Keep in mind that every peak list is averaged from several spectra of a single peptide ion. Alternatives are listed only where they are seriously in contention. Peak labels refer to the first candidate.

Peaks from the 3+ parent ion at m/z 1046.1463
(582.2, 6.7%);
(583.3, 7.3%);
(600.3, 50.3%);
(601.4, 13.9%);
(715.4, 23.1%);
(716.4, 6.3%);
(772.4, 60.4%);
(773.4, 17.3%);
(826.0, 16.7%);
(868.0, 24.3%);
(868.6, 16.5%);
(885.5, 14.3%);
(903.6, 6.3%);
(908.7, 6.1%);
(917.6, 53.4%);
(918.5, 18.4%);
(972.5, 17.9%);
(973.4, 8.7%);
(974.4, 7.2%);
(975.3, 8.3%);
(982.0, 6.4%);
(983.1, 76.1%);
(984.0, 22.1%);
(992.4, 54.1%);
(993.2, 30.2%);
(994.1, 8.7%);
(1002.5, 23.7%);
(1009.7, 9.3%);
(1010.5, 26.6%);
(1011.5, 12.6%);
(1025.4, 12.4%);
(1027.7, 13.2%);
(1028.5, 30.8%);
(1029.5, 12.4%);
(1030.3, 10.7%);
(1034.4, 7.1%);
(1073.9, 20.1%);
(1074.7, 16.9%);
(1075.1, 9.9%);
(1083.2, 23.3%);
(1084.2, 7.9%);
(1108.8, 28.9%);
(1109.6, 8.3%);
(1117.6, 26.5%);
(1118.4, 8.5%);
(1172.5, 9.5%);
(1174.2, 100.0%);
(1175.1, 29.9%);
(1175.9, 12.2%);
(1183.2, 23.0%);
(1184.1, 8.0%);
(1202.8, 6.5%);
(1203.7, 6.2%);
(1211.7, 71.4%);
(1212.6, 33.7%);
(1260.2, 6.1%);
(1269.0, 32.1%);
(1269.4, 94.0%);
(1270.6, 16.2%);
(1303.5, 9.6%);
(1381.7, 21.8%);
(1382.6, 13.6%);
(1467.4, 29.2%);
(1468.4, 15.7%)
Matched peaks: y6 at 600.3, y7 +D at 715.4, y8 +G at 772.4, y9 +L at 885.5, y10 +S at 972.5, y12 +IS at 1172.5, y13 +M at 1303.5, y20 2+ at 1010.5, b10 at 1117.6, b16 2+ at 868.0, b17 2+ +V at 917.6, b18 2+ +M at 983.1, b20 2+ +IS at 1083.2, b22 2+ +SL at 1183.2, b23 2+ +G at 1211.7, b24 2+ +D at 1269.4, b26 2+ +PQ at 1381.7, b28 2+ +GN at 1467.4, y6-H2O at 582.2, y6-NH3 at 583.3, b22-H2O 2+ at 1174.2, b23-H2O 2+ at 1202.8, b24-H2O 2+ at 1260.2, y6 isotope at 601.4, y7 isotope at 716.4, y8 isotope at 773.4, y10 isotope at 973.4, b10 isotope at 1118.4
Best candidate: C[Pyro-carbamidomethyl]NLGNLHTSHC[Carbamidomethyl]LASGEVMISSLGDPQGNGK
ID confidence: 90%
Modified residues: cyclised carbamidomethylation on C1 and carbamidomethylation on C11 | Theoretical neutral mass: 3135.4172 Da | Protein: Methanethiol oxidase (Selenbp1, Q8VIF7) | Residues: 131-160 | Species: Rattus norvegicus | Order not fixed by the main ion series: C1-H10, C11-E16, I19-S20, P25-Q26, G27-N28, G29-K30

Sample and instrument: organism=Rattus norvegicus. The technique used to fragment the peptides was CID. Low-resolution MS/MS; allow 0.5 m/z on fragment masses.